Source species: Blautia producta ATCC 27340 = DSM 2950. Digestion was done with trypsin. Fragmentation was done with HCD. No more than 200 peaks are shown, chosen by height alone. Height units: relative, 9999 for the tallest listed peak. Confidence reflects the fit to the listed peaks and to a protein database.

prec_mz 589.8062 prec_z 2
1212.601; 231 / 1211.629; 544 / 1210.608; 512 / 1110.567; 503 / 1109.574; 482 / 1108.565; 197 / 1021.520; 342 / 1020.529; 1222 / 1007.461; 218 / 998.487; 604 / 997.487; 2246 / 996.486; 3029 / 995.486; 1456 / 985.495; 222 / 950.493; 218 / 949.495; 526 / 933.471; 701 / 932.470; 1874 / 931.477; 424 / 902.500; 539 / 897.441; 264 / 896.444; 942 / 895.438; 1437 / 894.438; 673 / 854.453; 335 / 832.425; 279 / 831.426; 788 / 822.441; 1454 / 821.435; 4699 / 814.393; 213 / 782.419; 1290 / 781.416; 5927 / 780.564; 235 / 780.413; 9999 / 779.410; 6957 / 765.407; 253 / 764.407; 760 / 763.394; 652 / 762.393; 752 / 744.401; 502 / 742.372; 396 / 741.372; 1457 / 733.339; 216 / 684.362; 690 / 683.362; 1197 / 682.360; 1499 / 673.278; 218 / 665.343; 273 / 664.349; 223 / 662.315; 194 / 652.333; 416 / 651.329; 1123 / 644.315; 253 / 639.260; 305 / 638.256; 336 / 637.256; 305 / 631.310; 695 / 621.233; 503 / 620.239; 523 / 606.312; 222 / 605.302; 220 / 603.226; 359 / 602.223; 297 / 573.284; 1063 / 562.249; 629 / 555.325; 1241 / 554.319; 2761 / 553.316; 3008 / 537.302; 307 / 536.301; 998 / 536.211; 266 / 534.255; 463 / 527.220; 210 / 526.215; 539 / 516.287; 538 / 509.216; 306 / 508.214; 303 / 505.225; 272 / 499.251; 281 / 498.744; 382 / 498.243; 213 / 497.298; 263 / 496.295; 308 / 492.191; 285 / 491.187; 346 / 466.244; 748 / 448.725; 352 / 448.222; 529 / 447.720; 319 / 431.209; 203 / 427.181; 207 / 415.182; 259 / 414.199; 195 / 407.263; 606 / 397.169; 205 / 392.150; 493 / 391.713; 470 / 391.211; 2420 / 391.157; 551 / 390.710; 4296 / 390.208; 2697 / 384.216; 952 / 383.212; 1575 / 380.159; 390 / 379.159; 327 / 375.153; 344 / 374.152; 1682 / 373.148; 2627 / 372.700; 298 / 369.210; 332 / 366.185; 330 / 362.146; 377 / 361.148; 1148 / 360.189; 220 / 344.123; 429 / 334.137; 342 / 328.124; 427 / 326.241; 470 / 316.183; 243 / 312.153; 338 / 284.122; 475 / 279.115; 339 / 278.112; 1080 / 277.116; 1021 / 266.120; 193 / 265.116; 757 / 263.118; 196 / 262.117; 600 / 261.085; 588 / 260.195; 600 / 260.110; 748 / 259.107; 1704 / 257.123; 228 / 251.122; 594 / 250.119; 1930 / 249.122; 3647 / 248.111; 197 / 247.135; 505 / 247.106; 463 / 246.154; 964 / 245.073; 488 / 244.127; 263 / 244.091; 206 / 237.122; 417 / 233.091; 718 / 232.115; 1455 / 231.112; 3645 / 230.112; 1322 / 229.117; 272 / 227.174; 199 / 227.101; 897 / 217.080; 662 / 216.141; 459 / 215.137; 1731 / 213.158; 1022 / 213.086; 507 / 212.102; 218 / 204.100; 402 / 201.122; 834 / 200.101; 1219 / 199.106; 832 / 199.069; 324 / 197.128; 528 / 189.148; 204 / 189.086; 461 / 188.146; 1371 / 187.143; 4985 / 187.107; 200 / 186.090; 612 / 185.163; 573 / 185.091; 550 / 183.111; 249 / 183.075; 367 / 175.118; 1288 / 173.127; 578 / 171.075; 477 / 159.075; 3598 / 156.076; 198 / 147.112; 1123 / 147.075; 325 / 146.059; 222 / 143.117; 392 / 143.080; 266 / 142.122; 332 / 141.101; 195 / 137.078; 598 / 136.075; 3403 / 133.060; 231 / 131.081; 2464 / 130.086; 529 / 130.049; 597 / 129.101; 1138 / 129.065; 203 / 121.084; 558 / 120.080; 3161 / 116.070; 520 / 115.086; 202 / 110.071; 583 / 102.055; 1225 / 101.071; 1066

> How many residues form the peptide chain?
It contains 11 residues.

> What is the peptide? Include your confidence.
SAAQGIDEFIK
Conf.: firm, 99%

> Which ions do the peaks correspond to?
101.071 imm. Q; 102.055 imm. E; 120.080 imm. F; 121.084 imm. F iso1; 129.101 y1-H2O; 130.086 y1-NH3; 131.081 a2; 147.112 y1; 159.075 b2; 212.102 b3-H2O; 230.112 b3; 257.123 int(AQG); 260.195 y2; 407.263 y3; 414.199 int(QGID); 415.182 int(GIDE); 466.244 y8-H2O²⁺; 505.225 int(IDEF); 536.301 y4; 537.302 y4 iso1; 651.329 y5; 652.333 y5 iso1; 764.407 y6; 765.407 y6 iso1; 821.435 y7; 822.441 y7 iso1; 931.477 y8-H2O; 932.470 y8-NH3; 933.471 y8-NH3 iso1; 949.495 y8; 950.493 y8 iso1; 1020.529 y9